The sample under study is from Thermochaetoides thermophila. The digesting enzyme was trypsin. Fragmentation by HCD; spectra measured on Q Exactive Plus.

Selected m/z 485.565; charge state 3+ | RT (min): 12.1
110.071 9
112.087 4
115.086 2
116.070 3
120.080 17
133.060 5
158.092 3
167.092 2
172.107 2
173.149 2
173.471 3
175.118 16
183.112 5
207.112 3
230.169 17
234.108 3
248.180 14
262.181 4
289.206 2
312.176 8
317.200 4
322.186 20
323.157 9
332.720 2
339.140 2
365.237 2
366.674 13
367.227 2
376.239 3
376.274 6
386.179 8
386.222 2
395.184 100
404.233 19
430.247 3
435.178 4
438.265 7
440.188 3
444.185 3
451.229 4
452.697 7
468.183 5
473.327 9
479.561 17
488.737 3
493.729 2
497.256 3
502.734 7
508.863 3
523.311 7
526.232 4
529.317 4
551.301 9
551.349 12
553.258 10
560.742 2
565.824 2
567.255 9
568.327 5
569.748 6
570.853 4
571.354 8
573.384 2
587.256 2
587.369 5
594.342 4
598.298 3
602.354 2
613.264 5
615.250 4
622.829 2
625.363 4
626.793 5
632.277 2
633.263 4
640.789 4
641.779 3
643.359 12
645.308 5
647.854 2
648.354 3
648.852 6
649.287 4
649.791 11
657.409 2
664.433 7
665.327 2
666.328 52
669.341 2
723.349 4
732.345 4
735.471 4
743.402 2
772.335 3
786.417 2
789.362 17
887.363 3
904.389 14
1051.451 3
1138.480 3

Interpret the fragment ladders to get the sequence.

Precursor m/z 485.565, charge 3+, neutral mass 1453.673 Da.

y series | from C-terminus | start H2O + H+ (19.018):
y1 175.118: +156.100 = R
y2 322.186: +147.068 = F
y3 451.229: +129.043 = E
y4 645.308: +194.079 = H(+57.02)
y5 732.345: +87.037 = S
y6 789.362: +57.017 = G
y7 904.389: +115.027 = D
y8 1051.451: +147.062 = F
y9 1138.480: +87.029 = S
Subtracting the last y ion from MH+: 316.20 = S with the terminal +229.16

b ladder from the N-terminus, baseline proton = 1.007:
b1 317.200: +316.193 = S with the terminal +229.16
b2 404.233: +87.033 = S
b3 551.301: +147.068 = F
b4 666.328: +115.027 = D
b5 723.349: +57.021 = G

Assigned peptide [+229.1629]-SSFDGSH[+57.0215]EFR, theoretical mass 1453.679 Da.

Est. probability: 90%
What each peak is: 175.118 -> y1; 322.186 -> y2; 451.229 -> y3; 645.308 -> y4; 323.157 -> y4^2+; 732.345 -> y5; 366.674 -> y5^2+; 789.362 -> y6; 395.184 -> y6^2+; 904.389 -> y7; 452.697 -> y7^2+; 1051.451 -> y8; 526.232 -> y8^2+; 1138.480 -> y9; 569.748 -> y9^2+; 317.200 -> b1; 404.233 -> b2; 551.301 -> b3; 666.328 -> b4; 723.349 -> b5; 502.734 -> b7^2+; 567.255 -> b8^2+; 640.789 -> b9^2+; 158.092 -> y1-17; 772.335 -> y6-17; 386.179 -> y6-18^2+; 887.363 -> y7-17; 444.185 -> y7-17^2+; 560.742 -> y9-18^2+; 386.222 -> b2-18; 493.729 -> b7-18^2+; 289.206 -> a1; 376.239 -> a2; 523.311 -> a3; 479.561 -> prec-18^3+; 339.140 -> int(GSH[+57.0215]); 468.183 -> int(GSH[+57.0215]E); 110.071 -> imm H; 112.087 -> imm R-17; 120.080 -> imm F; 230.169 -> tag ion